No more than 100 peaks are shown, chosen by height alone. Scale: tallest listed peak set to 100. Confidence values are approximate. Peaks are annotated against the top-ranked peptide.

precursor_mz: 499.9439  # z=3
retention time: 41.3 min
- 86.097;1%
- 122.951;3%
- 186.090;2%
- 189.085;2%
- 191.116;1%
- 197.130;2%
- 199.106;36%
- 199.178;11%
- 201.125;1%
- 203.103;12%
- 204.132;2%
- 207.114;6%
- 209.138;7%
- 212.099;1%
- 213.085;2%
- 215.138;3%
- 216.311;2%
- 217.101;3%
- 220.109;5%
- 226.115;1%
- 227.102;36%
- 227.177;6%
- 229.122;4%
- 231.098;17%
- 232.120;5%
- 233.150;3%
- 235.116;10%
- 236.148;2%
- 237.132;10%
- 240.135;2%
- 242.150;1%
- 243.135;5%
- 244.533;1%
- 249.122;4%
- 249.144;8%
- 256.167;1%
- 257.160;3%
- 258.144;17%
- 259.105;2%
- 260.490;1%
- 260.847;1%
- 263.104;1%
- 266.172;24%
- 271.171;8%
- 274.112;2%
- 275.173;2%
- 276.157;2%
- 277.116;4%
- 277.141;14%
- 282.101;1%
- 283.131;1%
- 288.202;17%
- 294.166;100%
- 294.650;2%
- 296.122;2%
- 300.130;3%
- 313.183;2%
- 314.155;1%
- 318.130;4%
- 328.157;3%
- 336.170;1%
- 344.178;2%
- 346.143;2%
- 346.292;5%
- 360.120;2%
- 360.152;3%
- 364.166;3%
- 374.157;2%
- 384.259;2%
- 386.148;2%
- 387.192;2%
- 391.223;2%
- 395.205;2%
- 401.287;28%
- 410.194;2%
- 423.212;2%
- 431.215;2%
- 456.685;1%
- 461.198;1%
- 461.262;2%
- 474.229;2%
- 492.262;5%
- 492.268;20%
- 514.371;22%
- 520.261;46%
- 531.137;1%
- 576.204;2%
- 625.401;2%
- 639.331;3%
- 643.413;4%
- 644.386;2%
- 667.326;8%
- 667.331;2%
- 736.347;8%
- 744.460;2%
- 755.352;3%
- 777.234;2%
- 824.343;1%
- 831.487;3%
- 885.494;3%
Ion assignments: b2 (294.166), b4 (520.261), PE internal (227.102), PE-CO internal (199.106), y3 (401.287), a2 (266.172), y4 (514.371), a4 (492.268), y2 (288.202), TQ[Deamidated] internal (231.098), b2-NH3 (277.141), TQ[Deamidated]-CO internal (203.103), HP internal (235.116), b6-H2O (736.347), LI internal (227.177), Q[Deamidated]L internal (243.135), EF-CO internal (249.122), y5 (643.413), EF internal (277.116), STQ[Deamidated] internal (318.130), y7 (831.487), a5 (639.331), Q[Deamidated]L-CO internal (215.138), y6 (744.460), ST internal (189.085), y3-NH3 (384.259), TQ[Deamidated]-H2O internal (213.085), b2-H2O (276.157), EF-H2O internal (259.105), b5 (667.331), STQ[Deamidated]L internal (431.215), b3 (391.223), Imm-L/I (86.097)
Candidate peptides: {"RHPEFSTQ[Deamidated]LILR": 0.99}
Mods: deamidation on Q8 | Error: -0.1 ppm | Matched intensity: 68% | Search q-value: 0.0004 | Source protein: Albumin (LOC106041911, A0A8B9EC57) | Location: 365-376

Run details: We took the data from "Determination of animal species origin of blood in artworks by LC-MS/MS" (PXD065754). Recorded for this sample: extract: tryptic peptide digest. Proteins were digested with trypsin. The experiment used timsTOF HT as its mass spectrometer.